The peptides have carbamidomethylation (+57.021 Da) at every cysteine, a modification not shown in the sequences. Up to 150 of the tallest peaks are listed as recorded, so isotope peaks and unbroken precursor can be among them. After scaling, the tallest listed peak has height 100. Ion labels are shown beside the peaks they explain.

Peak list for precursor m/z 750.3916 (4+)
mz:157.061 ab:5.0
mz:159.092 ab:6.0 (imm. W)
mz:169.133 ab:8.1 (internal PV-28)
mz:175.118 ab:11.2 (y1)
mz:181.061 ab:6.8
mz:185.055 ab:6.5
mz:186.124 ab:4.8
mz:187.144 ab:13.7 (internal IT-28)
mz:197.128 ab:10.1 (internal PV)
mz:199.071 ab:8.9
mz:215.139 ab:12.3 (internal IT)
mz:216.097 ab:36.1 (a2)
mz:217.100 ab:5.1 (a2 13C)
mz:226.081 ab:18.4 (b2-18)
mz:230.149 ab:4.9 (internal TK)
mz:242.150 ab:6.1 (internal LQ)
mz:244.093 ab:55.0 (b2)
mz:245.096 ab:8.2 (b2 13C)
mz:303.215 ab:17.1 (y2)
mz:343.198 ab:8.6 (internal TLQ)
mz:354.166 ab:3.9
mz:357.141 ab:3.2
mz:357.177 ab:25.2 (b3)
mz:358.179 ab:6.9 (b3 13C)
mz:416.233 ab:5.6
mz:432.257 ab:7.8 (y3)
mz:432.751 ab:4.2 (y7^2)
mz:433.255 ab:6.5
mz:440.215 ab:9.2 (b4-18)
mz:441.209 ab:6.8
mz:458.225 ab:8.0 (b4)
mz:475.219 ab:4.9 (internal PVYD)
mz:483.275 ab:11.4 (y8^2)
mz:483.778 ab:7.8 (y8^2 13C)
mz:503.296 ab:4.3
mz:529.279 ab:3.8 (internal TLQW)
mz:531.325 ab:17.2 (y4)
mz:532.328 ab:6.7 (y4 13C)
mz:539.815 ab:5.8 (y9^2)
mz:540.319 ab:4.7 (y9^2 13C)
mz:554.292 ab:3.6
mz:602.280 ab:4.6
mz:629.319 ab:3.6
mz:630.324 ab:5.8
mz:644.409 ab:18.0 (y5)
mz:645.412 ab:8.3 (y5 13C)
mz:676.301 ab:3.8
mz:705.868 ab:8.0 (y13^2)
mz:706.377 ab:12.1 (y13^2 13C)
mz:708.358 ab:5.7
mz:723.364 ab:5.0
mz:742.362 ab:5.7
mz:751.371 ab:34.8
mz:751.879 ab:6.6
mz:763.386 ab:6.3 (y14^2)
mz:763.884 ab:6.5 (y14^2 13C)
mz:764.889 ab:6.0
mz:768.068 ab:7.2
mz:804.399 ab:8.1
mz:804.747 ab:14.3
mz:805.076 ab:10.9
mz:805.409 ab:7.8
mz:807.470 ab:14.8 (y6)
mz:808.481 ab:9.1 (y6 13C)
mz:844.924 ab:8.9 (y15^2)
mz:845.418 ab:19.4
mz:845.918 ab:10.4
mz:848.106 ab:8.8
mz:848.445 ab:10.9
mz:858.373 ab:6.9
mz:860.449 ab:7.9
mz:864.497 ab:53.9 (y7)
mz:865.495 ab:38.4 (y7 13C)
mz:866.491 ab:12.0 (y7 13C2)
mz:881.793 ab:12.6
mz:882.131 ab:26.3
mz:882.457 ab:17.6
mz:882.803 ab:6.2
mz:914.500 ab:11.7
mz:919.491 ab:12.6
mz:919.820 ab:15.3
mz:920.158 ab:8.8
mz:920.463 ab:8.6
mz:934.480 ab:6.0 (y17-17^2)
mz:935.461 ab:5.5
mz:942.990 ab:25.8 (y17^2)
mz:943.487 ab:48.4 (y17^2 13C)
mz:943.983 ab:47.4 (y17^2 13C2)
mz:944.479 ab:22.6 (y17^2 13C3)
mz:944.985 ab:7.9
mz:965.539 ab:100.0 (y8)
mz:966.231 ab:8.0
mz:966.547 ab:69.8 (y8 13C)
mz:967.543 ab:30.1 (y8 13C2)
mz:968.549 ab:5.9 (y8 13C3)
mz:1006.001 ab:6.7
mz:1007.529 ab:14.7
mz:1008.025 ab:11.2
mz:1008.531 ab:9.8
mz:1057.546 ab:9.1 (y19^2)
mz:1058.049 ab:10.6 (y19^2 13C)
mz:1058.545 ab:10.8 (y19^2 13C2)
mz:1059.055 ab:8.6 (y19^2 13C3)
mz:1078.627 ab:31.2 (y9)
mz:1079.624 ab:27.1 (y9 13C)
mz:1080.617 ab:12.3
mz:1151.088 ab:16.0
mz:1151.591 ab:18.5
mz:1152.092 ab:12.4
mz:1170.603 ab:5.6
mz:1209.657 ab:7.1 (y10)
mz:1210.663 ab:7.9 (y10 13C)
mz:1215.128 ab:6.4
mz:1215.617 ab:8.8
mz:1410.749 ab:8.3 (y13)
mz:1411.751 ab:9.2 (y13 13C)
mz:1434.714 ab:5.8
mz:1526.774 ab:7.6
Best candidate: NEITLQWTKPVYDGGSMITGYIVEKR, probability 0.99
Chemical formula: C135H212N34O41S; Calculated monoisotopic mass: 2997.5270 Da; Explained intensity: 66%; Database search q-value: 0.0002; From protein: Titin (Ttn, A2ASS6); Organism: Mus musculus; Precursor neutral mass: 2997.537 Da

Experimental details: The sample was obtained from Mus musculus. The study asks whether the muscle-specific E3 ubiquitin ligase MuRF1 is required for muscle wasting caused by pancreatic cancer. Wild-type and MuRF1 knockout mice received orthotopic KPC pancreatic tumor cells or saline (sham), and tibialis anterior muscles were collected over tumor progression. This dataset covers the ubiquitinome, measured on pooled muscle samples per group. Conditions of this sample: material: tibialis anterior muscle (pooled); extract: diGly (K-ε-GG) ubiquitin remnant peptide enrichment. Protease for the digest: trypsin. The spectra come from Orbitrap Fusion Lumos, and fragmentation was by HCD.